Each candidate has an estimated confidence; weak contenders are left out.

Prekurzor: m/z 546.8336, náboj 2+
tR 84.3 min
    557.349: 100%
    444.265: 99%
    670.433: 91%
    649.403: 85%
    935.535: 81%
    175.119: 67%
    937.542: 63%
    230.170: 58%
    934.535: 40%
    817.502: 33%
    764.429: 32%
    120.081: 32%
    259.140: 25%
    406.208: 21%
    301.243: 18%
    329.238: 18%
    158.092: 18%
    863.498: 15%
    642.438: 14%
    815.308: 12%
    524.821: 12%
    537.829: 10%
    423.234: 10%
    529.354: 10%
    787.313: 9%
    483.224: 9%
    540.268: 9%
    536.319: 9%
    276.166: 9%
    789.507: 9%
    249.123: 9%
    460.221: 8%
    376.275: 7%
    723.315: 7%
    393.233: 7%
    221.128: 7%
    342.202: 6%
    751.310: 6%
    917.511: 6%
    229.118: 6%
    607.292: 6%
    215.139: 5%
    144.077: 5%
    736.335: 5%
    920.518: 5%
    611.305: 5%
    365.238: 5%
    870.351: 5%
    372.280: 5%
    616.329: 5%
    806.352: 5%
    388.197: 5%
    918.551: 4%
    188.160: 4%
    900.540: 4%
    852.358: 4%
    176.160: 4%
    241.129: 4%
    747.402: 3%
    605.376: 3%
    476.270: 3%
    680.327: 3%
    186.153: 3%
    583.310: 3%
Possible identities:
1. [TMT6plex]-VDLIFTR (confidence 0.99)
Elemental formula: C48[13C]4H86N11[15N]O13
Monoisotopic mass: 1091.6542 Da
Precursor error: -1.4 ppm
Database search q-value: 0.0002
Organism: Drosophila melanogaster
Residues whose order the peaks leave open: none
Interpreted peaks:
Imm-F	120.081
y1-NH3	158.092
y1	175.119
int FT-CO	221.128
int DL	229.118
tag ion	230.170
int FT	249.123
y2-NH3	259.140
y2	276.166
a1	301.243
b1	329.238
int DLI	342.202
y3-NH3	406.208
y3	423.234
b2	444.265
a3	529.354
y4	536.319
precursor-H2O^2	537.829
b3	557.349
a4	642.438
y5	649.403
b4	670.433
y6-NH3	747.402
y6	764.429
a5	789.507
b5	817.502
b6-H2O	900.540
b6	918.551

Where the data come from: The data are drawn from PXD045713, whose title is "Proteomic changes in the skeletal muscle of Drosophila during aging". The sample originates from Drosophila melanogaster. The sample: run type: fraction series; strain: w1118; material: thorax (skeletal muscle), male; mixed conditions: age 1 week and 8 weeks; fraction: 8. Protease used: trypsin. Spectra from Orbitrap Fusion, fragmentation method HCD.